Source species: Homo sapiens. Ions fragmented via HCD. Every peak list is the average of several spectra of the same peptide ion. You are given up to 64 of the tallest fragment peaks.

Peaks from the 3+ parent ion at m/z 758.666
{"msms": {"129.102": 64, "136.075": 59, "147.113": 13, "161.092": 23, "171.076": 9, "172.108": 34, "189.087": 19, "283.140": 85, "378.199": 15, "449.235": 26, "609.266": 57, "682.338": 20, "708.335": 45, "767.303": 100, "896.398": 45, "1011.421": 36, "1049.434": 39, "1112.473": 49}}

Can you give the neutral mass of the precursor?
2272.976 Da, obtained as 3 × (m/z − 1.00728).

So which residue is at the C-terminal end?
Lysine, symbol K.

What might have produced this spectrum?
KC[Carbamidomethyl]EDAYPGQITDGMVC[Carbamidomethyl]AGSSK - 0.99

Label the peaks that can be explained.
y1-H2O 129.102, imm. Y 136.075, y1 147.113, y3++ 161.092, internal-PGQ 283.140, y4 378.199, y5 449.235, y6 609.266, y7 708.335, b6 767.303, y9 896.398, y10 1011.421, b9 1049.434, y11 1112.473

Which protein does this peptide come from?
Kallikrein-8 (KLK8, O60259), residues 183 to 203.

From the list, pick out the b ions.
b6 and b9.